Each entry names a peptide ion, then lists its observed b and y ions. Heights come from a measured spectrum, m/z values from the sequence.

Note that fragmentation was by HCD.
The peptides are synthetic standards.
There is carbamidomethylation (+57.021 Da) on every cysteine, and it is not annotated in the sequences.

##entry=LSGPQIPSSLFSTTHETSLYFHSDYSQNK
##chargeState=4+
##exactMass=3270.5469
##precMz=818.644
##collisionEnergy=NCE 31
|MZ|height|Annotation|
|---:|---:|---:|
|147.113|280|y_1|
|201.123|193|b_2|
|261.156|245|y_2|
|476.246|72|y_4|
|483.256|357|b_5|
|489.717|179|y_8^2|
|563.252|82|y_9^2|
|596.340|207|b_6|
|639.310|264|y_5|
|754.337|222|y_6|
|795.365|87|y_13^2|
|831.384|74|y_21^3|
|841.369|438|y_7|
|860.394|303|y_22^3|
|892.745|1000|y_23^3|
|928.416|88|y_15^2|
|930.440|209|y_24^3|
|978.428|334|y_8|
|1072.980|378|y_18^2|
|1125.496|85|y_9|
|1146.514|440|y_19^2|
|1246.572|172|y_21^2|
|1288.559|175|y_10|
|1338.614|94|y_23^2|

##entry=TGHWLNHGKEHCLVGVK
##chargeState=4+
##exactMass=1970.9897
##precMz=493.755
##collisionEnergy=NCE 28
|MZ|height|Annotation|
|---:|---:|---:|
|147.113|672|y_1|
|159.076|164|b_2|
|246.181|93|y_2|
|296.135|537|b_3|
|303.203|303|y_3|
|338.197|263|y_6^2|
|402.271|479|y_4|
|406.726|112|y_7^2|
|421.892|394|y_11^3|
|423.704|191|b_7^2|
|433.211|319|b_11^3|
|452.215|146|b_8^2|
|459.907|124|y_12^3|
|471.247|85|y_8^2|
|482.215|192|b_4|
|486.555|294|b_12^3|
|497.601|210|y_13^3|
|515.355|410|y_5|
|524.249|509|b_13^3|
|535.295|87|y_9^2|
|557.272|258|b_14^3|
|559.628|1000|y_14^3|
|563.805|860|y_10^2|
|576.279|499|b_15^3|
|595.299|186|b_5|
|605.314|501|y_15^3|
|609.302|190|b_16^3|
|624.321|371|y_16^3|
|632.335|305|y_11^2|
|649.313|182|b_11^2|
|675.386|460|y_6|
|689.356|219|y_12^2|
|709.342|212|b_6|
|745.898|128|y_13^2|
|785.870|135|b_13^2|
|812.445|44|y_7|
|838.938|138|y_14^2|
|863.915|244|b_15^2|
|941.487|39|y_8|

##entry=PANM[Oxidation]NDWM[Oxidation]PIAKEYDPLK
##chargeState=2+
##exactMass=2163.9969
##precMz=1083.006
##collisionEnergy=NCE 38
|MZ|height|Annotation|
|---:|---:|---:|
|147.113|358|y_1|
|169.097|186|b_2|
|260.197|294|y_2|
|283.140|500|b_3|
|357.250|1000|y_3|
|430.175|65|b_4|
|472.277|87|y_4|
|635.340|105|y_5|
|659.245|108|b_6|
|764.383|104|y_6|
|892.477|85|y_7|
|963.515|171|y_8|
|1173.651|298|y_10|

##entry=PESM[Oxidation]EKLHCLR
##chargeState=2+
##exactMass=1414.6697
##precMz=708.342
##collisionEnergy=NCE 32
|MZ|height|Annotation|
|---:|---:|---:|
|175.119|470|y_1|
|227.103|769|b_2|
|314.135|333|b_3|
|448.234|619|y_3|
|461.170|222|b_4|
|585.293|1000|y_4|
|595.294|368|y_9^2|
|698.377|847|y_5|
|826.472|301|y_6|
|955.514|235|y_7|

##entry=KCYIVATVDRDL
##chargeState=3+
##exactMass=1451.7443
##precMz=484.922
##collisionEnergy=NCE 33
|MZ|height|Annotation|
|---:|---:|---:|
|132.102|368|y_1|
|247.129|8|y_2|
|283.144|19|b_4^2|
|289.133|80|b_2|
|309.166|54|y_5^2|
|332.678|30|b_5^2|
|359.690|37|y_6^2|
|368.197|29|b_6^2|
|395.209|11|y_7^2|
|403.230|285|y_3|
|418.720|17|b_7^2|
|452.196|184|b_3|
|518.257|1000|y_4|
|525.768|12|b_9^2|
|565.280|831|b_4|
|582.817|12|y_10^2|
|603.819|14|b_10^2|
|617.325|694|y_5|
|664.349|380|b_5|
|718.373|636|y_6|
|735.386|131|b_6|
|789.410|475|y_7|
|836.433|37|b_7|
|888.479|25|y_8|

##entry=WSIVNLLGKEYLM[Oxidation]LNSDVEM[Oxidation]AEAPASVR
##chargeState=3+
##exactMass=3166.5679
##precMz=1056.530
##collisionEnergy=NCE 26
|MZ|height|Annotation|
|---:|---:|---:|
|175.119|123|y_1|
|274.119|125|b_2|
|274.187|51|y_2|
|361.219|109|y_3|
|387.203|94|b_3|
|432.257|32|y_4|
|474.234|29|y_9^2|
|486.271|105|b_4|
|529.309|1000|y_5|
|538.756|40|y_10^2|
|570.824|15|b_10^2|
|588.290|19|y_11^2|
|600.346|537|y_6|
|652.356|24|b_11^2|
|713.398|104|b_6|
|729.389|374|y_7|
|782.416|91|b_13^2|
|800.426|321|y_8|
|802.883|40|y_15^2|
|826.482|83|b_7|
|838.958|34|b_14^2|
|876.401|19|y_16^2|
|895.979|28|b_15^2|
|932.943|31|y_17^2|
|939.495|45|b_16^2|
|947.461|261|y_9|
|997.009|98|b_17^2|
|1046.543|24|b_18^2|
|1076.504|401|y_10|
|1111.064|36|b_19^2|
|1140.641|62|b_10|
|1143.043|40|y_20^2|
|1171.554|133|y_21^2|
|1175.573|137|y_11|
|1184.582|34|b_20^2|
|1220.100|46|b_21^2|
|1228.096|78|y_22^2|
|1284.622|69|b_22^2|
|1284.638|69|y_23^2|
|1290.599|108|y_12|
|1303.704|79|b_11|
|1320.140|43|b_23^2|
|1341.659|69|y_24^2|
|1377.631|143|y_13|
|1391.193|48|y_25^2|
|1416.789|97|b_12|
|1491.674|113|y_14|
|1563.824|49|b_13|
|1604.758|24|y_15|
|1790.951|21|b_15|

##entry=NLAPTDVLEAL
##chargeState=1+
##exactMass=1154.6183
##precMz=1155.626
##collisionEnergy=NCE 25
|MZ|height|Annotation|
|---:|---:|---:|
|228.134|80|b_2|
|299.171|100|b_3|
|332.182|10|y_3|
|445.266|13|y_4|
|497.272|25|b_5|
|544.334|15|y_5|
|612.299|89|b_6|
|711.367|445|b_7|
|824.451|294|b_8|
|857.461|1000|y_8|
|928.499|263|y_9|
|953.494|405|b_9|
|1024.531|462|b_10|

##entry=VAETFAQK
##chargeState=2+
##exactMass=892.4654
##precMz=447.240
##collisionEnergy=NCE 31
|MZ|height|Annotation|
|---:|---:|---:|
|147.113|216|y_1|
|171.113|648|b_2|
|275.171|176|y_2|
|300.155|42|b_3|
|346.208|215|y_3|
|493.277|239|y_4|
|594.325|431|y_5|
|723.367|1000|y_6|
|794.404|952|y_7|

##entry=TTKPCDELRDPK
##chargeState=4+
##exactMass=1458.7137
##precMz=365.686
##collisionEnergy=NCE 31
|MZ|height|Annotation|
|---:|---:|---:|
|147.113|261|y_1|
|203.103|19|b_2|
|244.166|1000|y_2|
|379.214|5|y_6^2|
|516.743|5|y_8^2|
|565.269|70|y_9^2|
|628.378|12|y_5|
|757.420|17|y_6|
|872.447|32|y_7|
|1032.478|25|y_8|

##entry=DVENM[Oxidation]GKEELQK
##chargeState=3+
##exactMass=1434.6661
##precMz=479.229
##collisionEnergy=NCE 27
|MZ|height|Annotation|
|---:|---:|---:|
|147.113|55|y_1|
|215.103|156|b_2|
|275.171|24|y_2|
|344.145|7|b_3|
|388.255|28|y_3|
|416.232|16|y_7^2|
|489.750|53|y_8^2|
|517.298|22|y_4|
|546.771|200|y_9^2|
|611.293|1000|y_10^2|
|646.341|41|y_5|
|660.827|23|y_11^2|
|774.436|5|y_6|
|831.457|35|y_7|
|919.383|3|b_8|
|978.492|8|y_8|

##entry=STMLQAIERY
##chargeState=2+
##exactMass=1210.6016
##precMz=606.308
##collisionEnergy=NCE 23
|MZ|height|Annotation|
|---:|---:|---:|
|182.081|91|y_1|
|189.087|211|b_2|
|320.127|347|b_3|
|338.182|180|y_2|
|390.206|52|y_6^2|
|433.212|373|b_4|
|446.748|97|y_7^2|
|467.225|351|y_3|
|512.268|356|y_8^2|
|515.771|522|b_9^2|
|561.270|172|b_5|
|562.792|41|y_9^2|
|580.309|434|y_4|
|632.307|190|b_6|
|651.346|874|y_5|
|745.391|92|b_7|
|779.405|1000|y_6|
|874.434|53|b_8|
|892.489|498|y_7|
|1023.529|281|y_8|
|1030.535|79|b_9|

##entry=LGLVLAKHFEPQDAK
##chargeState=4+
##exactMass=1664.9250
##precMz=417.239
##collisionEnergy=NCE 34
|MZ|height|Annotation|
|---:|---:|---:|
|147.113|417|y_1|
|171.113|559|b_2|
|218.150|1000|y_2|
|231.121|299|y_4^2|
|279.648|168|y_5^2|
|284.197|257|b_3|
|333.177|313|y_3|
|383.265|97|b_4|
|461.235|96|y_4|
|461.586|66|y_12^3|
|486.233|373|y_8^2|
|550.280|138|y_9^2|
|554.829|22|b_10^2|
|558.288|965|y_5|
|585.799|257|y_10^2|
|642.341|444|y_11^2|
|687.331|108|y_6|
|691.875|290|y_12^2|
|834.399|263|y_7|
|971.458|260|y_8|
|1099.553|27|y_9|

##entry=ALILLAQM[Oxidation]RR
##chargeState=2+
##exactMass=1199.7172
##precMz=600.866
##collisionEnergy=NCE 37
|MZ|height|Annotation|
|---:|---:|---:|
|175.119|583|y_1|
|185.128|854|b_2|
|298.213|1000|b_3|
|331.220|77|y_2|
|339.179|19|y_5^2|
|411.297|367|b_4|
|452.263|49|y_7^2|
|508.805|44|y_8^2|
|524.381|65|b_5|
|565.347|21|y_9^2|
|595.418|66|b_6|
|677.351|46|y_5|
|790.435|52|y_6|
|903.519|45|y_7|
|1026.613|19|b_9|

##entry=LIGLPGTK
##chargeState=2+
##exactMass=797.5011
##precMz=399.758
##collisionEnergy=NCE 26
|MZ|height|Annotation|
|---:|---:|---:|
|147.113|36|y_1|
|227.175|186|b_2|
|248.160|9|y_2|
|284.197|47|b_3|
|343.216|36|y_7^2|
|402.235|327|y_4|
|572.340|1000|y_6|
|685.424|160|y_7|